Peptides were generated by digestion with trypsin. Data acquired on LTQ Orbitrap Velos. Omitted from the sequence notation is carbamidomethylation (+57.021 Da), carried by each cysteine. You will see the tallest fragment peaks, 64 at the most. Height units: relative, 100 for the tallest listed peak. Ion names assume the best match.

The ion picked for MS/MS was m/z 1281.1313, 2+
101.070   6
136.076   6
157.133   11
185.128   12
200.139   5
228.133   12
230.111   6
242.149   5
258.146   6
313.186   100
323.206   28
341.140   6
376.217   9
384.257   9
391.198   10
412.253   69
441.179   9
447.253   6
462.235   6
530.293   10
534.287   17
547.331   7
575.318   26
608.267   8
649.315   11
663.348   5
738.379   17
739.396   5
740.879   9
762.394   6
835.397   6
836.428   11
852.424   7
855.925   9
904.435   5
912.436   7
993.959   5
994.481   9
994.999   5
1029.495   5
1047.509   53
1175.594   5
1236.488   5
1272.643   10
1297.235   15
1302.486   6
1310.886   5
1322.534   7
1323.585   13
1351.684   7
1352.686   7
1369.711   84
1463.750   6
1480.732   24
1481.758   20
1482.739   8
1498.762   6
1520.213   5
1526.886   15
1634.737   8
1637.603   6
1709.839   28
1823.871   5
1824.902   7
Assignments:
  313.186 b3+
  1369.711 y13+
  412.253 b4+
  1047.509 y10+
  1709.839 y16+
  323.206 int PPK
  575.318 b5+
  1480.732 y14-NH3+
  738.379 b6+
  534.287 y5+
  228.133 int QV
  185.128 b2+
  157.133 a2+
  649.315 y6+
  391.198 int QVY
  1272.643 y12+
  384.257 a4+
  740.879 y14-NH3++
  376.217 y3+
  1352.686 y13-NH3+
  1351.684 y13-H2O+
  852.424 b7+
  912.436 y17++
  447.253 y4+
  258.146 y2-NH3+
  101.070 imm(Q)
  230.111 int TQ
  762.394 y7+
  835.397 b7-NH3+
  136.076 imm(Y)
  1823.871 y17+
  663.348 int PDQPPK
  1175.594 y11+
  1029.495 y10-H2O+
  242.149 int IQ
  200.139 int QV-CO
Peptide call: AIQVYYNPDQPPKPGMIDSATQK, probability 99%
Formula: C114H177N29O36S | Bond coverage: 15 of 22 | Precursor neutral mass: 2560.248 Da